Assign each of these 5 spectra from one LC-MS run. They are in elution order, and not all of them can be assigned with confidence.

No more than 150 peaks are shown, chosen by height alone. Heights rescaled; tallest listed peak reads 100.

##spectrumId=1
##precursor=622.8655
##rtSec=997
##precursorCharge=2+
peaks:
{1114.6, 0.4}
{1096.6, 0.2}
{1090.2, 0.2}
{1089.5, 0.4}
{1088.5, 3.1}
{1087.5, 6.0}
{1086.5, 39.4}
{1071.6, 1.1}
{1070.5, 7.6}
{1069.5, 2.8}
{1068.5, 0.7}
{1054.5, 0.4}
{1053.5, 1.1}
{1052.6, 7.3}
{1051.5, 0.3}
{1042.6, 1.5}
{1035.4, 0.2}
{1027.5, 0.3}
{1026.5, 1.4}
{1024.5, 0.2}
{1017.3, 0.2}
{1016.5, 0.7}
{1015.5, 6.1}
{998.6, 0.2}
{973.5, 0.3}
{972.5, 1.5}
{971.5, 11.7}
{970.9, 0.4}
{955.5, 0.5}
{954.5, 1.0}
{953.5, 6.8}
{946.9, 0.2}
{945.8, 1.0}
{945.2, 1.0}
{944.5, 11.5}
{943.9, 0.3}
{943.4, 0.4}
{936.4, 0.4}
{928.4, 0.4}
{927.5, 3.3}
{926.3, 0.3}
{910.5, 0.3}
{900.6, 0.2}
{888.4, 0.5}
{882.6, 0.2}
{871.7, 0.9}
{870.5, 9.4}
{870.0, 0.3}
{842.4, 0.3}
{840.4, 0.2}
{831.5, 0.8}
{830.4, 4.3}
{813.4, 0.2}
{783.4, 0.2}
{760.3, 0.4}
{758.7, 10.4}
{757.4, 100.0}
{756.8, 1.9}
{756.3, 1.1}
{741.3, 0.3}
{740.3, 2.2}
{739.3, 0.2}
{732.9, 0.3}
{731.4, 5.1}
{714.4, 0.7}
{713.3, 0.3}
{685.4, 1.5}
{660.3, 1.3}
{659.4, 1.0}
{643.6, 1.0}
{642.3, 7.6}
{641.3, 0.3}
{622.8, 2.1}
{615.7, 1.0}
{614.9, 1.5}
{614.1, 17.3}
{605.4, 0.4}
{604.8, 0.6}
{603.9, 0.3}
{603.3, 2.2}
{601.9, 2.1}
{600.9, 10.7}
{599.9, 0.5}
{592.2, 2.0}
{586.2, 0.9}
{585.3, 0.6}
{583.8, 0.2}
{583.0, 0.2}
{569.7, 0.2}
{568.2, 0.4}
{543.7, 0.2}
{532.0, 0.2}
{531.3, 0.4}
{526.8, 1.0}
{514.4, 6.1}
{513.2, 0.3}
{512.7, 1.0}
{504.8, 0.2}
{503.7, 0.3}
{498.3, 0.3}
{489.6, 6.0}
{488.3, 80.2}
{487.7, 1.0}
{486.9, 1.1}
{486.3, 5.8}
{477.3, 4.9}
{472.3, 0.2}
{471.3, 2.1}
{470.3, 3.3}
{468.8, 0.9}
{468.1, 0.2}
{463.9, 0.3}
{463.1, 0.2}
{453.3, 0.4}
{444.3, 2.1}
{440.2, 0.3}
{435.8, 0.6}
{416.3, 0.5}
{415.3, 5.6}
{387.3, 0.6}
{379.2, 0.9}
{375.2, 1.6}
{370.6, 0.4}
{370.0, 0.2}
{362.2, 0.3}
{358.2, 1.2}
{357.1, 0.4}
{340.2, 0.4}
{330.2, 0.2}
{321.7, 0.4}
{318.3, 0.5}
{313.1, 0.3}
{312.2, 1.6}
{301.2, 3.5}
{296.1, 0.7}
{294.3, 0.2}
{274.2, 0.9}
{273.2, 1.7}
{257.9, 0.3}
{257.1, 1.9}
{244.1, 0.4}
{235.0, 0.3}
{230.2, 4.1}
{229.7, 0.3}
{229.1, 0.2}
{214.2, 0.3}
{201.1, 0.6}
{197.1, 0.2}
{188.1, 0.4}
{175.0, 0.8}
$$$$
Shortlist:
1. (tmt)-ANVQDLTVR (confidence 99%)
Modified residues: a TMT 6/10/11-plex tag on the N-terminus
Molecular formula: C50[13C]4H94N15[15N]O17
Explained intensity: 65%
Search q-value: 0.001
Order not shown by the fragments: none
What each peak is:
488.3  y4
603.3  y5 +D
731.4  y6 +Q
830.4  y7 +V
944.5  y8 +N
301.2  b1 +(tmt)-A
415.3  b2 +N
514.4  b3 +V
642.3  b4 +Q
757.4  b5 +D
870.5  b6 +L
971.5  b7 +T
1070.5  b8 +V
470.3  y4-H2O
927.5  y8-NH3
740.3  b5-NH3
953.5  b7-H2O
1052.6  b8-H2O
486.3  a3
614.1  parent-H2O 2+
416.3  b2 isotope
741.3  b5-NH3 isotope
831.5  y7 isotope
928.4  y8-NH3 isotope
972.5  b7 isotope
1053.5  b8-H2O isotope
1071.6  b8 isotope

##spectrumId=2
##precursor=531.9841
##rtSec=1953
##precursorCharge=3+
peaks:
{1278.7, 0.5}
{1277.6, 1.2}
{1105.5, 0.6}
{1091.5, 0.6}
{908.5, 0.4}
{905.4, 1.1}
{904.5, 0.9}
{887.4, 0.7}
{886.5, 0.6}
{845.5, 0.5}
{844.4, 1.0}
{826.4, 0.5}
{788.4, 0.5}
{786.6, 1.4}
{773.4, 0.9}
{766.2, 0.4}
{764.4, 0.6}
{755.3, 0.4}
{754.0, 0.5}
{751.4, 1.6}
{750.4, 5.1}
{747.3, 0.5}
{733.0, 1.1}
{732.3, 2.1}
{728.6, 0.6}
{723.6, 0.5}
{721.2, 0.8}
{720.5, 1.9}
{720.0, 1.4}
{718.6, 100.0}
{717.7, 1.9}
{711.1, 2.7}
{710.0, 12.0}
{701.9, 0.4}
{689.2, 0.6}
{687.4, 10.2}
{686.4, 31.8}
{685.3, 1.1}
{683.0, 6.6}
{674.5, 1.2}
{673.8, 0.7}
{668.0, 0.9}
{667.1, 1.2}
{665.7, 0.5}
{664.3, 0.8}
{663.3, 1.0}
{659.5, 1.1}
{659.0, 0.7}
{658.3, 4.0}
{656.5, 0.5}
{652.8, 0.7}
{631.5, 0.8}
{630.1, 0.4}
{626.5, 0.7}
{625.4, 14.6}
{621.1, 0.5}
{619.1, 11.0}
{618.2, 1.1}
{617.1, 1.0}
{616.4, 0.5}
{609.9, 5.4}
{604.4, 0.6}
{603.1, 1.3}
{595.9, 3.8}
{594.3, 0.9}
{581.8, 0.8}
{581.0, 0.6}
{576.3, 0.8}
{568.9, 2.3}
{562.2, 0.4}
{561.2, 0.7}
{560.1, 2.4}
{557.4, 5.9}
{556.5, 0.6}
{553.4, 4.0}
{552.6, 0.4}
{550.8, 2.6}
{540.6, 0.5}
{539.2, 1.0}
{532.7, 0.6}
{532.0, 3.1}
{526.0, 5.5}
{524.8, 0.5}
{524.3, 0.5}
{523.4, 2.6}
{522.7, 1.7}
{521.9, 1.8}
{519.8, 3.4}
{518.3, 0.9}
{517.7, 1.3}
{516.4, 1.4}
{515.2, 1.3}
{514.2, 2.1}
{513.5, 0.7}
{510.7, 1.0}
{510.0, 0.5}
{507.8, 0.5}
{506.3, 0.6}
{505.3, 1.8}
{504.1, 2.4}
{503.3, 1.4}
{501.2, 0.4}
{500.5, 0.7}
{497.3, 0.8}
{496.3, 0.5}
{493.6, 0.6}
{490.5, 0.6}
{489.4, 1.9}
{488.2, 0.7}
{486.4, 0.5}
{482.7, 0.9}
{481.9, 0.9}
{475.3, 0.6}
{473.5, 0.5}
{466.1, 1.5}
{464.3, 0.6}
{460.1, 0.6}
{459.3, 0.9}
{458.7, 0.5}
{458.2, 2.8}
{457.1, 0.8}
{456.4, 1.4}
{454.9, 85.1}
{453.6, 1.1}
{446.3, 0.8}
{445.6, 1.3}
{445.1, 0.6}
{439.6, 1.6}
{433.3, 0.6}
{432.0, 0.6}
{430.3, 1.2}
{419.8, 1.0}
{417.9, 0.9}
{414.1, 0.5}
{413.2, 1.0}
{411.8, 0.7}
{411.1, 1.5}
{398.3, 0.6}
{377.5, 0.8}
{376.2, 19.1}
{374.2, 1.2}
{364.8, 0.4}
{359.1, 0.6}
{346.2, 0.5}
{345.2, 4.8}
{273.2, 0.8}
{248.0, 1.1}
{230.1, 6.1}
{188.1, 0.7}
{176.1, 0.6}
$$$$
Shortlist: no reliable match

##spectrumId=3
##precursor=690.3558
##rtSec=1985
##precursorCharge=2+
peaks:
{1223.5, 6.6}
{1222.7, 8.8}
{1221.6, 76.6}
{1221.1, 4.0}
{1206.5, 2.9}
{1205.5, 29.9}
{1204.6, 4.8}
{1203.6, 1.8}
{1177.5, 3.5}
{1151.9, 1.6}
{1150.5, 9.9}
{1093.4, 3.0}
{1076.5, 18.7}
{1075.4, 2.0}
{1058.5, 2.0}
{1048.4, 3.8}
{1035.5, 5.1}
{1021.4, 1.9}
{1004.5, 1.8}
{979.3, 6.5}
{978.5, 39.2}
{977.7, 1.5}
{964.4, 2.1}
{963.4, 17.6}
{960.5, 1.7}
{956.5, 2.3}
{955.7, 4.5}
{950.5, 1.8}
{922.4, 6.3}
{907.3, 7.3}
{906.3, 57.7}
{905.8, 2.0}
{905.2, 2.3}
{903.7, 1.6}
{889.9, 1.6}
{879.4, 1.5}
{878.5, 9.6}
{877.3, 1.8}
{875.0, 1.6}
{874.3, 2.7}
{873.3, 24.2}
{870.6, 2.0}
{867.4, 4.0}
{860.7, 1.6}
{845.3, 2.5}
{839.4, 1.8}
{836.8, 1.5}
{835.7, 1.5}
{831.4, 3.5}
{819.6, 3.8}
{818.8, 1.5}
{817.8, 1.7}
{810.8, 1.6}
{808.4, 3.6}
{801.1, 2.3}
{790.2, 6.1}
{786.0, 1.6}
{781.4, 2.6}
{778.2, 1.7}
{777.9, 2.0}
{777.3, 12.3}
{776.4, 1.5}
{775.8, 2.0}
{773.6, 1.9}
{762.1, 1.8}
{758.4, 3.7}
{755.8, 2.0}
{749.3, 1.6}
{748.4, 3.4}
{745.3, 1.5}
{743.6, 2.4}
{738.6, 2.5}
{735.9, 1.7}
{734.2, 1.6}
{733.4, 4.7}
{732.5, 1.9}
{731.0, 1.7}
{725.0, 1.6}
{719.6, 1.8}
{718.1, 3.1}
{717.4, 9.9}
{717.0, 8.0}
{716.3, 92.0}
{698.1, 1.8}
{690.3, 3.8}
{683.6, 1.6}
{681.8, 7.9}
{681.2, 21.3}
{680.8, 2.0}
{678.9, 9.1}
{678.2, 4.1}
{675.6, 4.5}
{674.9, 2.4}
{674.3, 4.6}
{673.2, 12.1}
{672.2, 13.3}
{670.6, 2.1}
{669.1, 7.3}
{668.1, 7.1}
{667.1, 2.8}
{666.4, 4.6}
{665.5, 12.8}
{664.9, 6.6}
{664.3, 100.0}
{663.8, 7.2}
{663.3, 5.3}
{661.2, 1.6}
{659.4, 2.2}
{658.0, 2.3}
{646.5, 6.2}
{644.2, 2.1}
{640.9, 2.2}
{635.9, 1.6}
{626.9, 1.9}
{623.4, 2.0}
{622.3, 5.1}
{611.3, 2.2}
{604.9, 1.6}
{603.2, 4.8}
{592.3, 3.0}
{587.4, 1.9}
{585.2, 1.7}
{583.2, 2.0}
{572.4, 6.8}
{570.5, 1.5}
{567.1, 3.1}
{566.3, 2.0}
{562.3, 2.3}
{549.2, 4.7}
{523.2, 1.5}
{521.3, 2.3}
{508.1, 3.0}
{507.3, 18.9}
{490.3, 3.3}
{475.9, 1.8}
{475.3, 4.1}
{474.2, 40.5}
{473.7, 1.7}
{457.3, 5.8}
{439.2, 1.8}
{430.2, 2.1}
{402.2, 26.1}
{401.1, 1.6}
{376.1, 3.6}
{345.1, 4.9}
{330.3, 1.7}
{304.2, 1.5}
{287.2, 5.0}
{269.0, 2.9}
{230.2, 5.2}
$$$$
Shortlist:
1. (tmt)-GN(deam)FDLEGLER (confidence 99%)
Modified residues: a TMT 6/10/11-plex tag on the N-terminus and deamidation on N2
Molecular formula: C57[13C]4H95N14[15N]O21
Explained intensity: 49%
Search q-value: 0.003
Order not shown by the fragments: none
What each peak is:
474.2  y4
603.2  y5 +E
716.3  y6 +L
831.4  y7 +D
978.5  y8 +F
1093.4  y9 +N(deam)
287.2  b1 +(tmt)-G
402.2  b2 +N(deam)
549.2  b3 +F
664.3  b4 +D
777.3  b5 +L
906.3  b6 +E
963.4  b7 +G
1076.5  b8 +L
1205.5  b9 +E
1058.5  b8-H2O
521.3  a3
878.5  a6
681.2  parent-H2O 2+
475.3  y4 isotope
907.3  b6 isotope
964.4  b7 isotope
979.3  y8 isotope
1206.5  b9 isotope

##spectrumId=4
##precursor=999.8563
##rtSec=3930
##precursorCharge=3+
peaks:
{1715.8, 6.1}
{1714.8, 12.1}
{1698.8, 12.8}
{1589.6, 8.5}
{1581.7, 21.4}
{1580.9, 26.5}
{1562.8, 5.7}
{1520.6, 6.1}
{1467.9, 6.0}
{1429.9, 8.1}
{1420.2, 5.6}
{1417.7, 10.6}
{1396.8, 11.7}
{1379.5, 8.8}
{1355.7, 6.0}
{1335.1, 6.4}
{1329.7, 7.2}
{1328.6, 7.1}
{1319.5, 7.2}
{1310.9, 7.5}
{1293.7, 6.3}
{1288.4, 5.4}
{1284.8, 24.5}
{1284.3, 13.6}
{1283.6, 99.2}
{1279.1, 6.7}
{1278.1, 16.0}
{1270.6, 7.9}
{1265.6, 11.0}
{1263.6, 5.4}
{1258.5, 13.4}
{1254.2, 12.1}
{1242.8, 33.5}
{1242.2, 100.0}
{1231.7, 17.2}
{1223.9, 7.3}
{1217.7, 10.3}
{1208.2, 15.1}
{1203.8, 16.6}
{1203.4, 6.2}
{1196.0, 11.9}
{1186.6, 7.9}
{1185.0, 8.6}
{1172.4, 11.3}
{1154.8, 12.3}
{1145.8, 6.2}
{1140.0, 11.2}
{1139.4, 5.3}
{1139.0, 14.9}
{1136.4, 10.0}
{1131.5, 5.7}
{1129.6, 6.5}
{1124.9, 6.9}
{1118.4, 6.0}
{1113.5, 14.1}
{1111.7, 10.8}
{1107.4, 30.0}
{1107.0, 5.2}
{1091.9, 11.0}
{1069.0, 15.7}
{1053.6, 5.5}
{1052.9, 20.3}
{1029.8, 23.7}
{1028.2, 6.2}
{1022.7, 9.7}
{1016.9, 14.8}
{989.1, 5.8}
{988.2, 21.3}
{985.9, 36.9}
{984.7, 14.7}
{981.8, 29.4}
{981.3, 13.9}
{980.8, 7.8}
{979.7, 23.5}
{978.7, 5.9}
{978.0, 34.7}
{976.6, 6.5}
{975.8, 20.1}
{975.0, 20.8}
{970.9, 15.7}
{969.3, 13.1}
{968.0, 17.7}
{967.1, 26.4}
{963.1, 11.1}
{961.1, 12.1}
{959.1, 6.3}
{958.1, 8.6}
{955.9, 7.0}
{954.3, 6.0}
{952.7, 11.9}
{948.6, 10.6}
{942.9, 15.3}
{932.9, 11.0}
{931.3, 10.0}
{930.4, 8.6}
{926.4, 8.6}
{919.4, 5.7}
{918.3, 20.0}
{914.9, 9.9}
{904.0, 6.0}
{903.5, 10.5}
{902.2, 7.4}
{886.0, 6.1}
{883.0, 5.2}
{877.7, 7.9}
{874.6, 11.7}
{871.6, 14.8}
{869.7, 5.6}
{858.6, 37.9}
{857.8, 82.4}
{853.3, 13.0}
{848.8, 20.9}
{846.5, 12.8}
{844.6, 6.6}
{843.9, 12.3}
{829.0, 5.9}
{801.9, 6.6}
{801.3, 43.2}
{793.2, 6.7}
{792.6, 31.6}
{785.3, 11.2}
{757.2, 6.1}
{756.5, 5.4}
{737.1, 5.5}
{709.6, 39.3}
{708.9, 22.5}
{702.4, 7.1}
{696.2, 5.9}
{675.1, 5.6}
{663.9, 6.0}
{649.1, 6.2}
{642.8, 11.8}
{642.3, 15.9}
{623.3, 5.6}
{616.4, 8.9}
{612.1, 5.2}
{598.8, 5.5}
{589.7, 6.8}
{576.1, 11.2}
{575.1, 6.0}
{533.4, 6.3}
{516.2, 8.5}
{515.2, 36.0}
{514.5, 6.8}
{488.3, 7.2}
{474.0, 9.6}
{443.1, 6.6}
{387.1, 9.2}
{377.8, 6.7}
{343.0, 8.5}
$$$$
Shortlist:
1. (tmt)-LGN(deam)TRPC(cam)TTADLALPGSQEPAEVTLR (confidence 98%)
Modified residues: a TMT 6/10/11-plex tag on the N-terminus, deamidation on N3 and carbamidomethylation on C7
Molecular formula: C124[13C]4H214N35[15N]O44S
Explained intensity: 32%
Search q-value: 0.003
Order not shown by the fragments: L1-N3, R5-P6, C7-T9, A10-D11, Q18-E19, P20-E22, V23-T24, L25-R26
What each peak is:
488.3  y4
785.3  y7 +PAE
1129.6  y10 +SQE
1186.6  y11 +G
1283.6  y12 +P
1396.8  y13 +L
1467.9  y14 +A
1580.9  y15 +L
1242.2  y23 2+
616.4  b4
869.7  b6 +RP
1231.7  b9 +C(cam)TT
1417.7  b11 +AD
709.6  b11 2+
801.3  b13 2+ +LA
1714.8  b14 +L
857.8  b14 2+
978.7  b17 2+ +PGS
1107.4  b19 2+ +QE
1355.7  b24 2+
1265.6  y12-H2O
792.6  b13-H2O 2+
515.2  b3 or b7 2+
848.8  y16 2+ or b14-H2O 2+
1113.5  y21 2+ or b8-NH3
1715.8  b14 isotope

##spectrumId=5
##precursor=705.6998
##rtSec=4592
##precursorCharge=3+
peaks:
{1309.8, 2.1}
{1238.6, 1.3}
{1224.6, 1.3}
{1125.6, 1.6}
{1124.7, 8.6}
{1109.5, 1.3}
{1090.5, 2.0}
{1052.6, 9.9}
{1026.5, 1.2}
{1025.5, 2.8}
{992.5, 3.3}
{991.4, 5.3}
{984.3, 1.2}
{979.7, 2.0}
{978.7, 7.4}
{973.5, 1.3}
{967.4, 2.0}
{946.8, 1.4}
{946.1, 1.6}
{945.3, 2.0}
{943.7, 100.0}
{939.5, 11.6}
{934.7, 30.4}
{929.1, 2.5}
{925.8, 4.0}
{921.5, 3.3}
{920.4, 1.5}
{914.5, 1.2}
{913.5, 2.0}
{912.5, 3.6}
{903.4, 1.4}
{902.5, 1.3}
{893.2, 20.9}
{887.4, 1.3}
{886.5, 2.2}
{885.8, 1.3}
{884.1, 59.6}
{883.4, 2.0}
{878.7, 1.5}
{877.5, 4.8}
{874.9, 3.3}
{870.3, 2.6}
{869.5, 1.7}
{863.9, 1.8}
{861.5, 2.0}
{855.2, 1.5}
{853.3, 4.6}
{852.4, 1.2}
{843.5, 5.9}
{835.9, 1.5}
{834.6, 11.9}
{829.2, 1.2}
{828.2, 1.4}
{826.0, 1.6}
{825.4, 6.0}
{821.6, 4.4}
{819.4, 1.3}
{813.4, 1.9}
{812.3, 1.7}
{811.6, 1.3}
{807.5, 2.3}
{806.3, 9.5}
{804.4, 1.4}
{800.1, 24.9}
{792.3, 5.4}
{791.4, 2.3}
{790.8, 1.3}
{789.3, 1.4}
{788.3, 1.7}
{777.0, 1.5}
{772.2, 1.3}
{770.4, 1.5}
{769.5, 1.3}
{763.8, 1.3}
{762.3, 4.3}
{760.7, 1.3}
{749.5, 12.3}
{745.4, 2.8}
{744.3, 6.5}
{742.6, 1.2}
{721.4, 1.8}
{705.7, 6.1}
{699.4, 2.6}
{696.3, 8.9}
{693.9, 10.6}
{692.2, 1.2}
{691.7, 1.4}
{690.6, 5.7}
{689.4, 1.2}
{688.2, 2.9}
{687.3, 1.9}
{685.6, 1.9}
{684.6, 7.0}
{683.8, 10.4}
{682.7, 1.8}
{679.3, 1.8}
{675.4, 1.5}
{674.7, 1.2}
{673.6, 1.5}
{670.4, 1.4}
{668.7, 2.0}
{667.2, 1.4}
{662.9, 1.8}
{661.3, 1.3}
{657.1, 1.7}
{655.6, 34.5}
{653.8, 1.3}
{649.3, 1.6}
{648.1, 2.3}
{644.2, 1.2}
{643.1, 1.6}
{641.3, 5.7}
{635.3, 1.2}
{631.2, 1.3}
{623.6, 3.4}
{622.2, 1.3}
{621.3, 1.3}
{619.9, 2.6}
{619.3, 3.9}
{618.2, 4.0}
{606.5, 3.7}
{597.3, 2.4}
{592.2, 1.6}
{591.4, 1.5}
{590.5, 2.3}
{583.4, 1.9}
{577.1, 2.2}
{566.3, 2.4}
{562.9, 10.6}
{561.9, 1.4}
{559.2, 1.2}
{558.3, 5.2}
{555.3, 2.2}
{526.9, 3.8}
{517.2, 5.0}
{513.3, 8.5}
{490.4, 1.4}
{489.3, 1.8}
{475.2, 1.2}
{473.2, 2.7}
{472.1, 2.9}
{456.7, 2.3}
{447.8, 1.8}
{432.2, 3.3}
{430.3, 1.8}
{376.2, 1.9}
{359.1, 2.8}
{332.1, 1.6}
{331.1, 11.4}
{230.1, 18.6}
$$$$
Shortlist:
1. (tmt)-AMPNTPALVNAGMTSVTPN (confidence 90%)
Modified residues: a TMT 6/10/11-plex tag on the N-terminus
Molecular formula: C87[13C]4H152N23[15N]O29S2
Explained intensity: 60%
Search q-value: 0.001
Order not shown by the fragments: A1-M2, P3-T5, P6-A7, P18-N19
What each peak is:
230.1  y2 +PN
331.1  y3 +T
517.2  y5 +SV
618.2  y6 +T
806.3  y8 +GM
877.5  y9 +A
991.4  y10 +N
432.2  b2 +(tmt)-AM
744.3  b5 +PNT
912.5  b7 +PA
1025.5  b8 +L
513.3  b8 2+
1124.7  b9 +V
562.9  b9 2+
619.9  b10 2+ +N
1309.8  b11 +A
655.6  b11 2+
683.8  b12 2+ +G
749.5  b13 2+ +M
800.1  b14 2+ +T
843.5  b15 2+ +S
893.2  b16 2+ +V
943.7  b17 2+ +T
834.6  b15-H2O 2+
884.1  b16-H2O 2+
934.7  b17-H2O 2+
745.4  b5 isotope
807.5  y8 isotope
913.5  b7 isotope
992.5  y10 isotope
1026.5  b8 isotope
1125.6  b9 isotope

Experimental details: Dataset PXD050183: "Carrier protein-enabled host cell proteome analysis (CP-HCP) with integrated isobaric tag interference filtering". Sample origin: Escherichia coli. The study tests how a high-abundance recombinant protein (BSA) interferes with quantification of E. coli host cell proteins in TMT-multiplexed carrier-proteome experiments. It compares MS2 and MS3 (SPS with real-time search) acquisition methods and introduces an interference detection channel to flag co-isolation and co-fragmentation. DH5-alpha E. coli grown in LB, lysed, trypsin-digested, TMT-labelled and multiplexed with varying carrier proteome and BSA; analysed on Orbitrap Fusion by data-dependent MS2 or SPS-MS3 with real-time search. Experimental condition: strain: DH5-alpha; material: cell lysate digest; medium: LB broth. The protease used was trypsin. The measurements used Orbitrap Fusion as the mass spectrometer and CID for fragmentation. Fragment masses are of low resolution, good to about 0.5 m/z.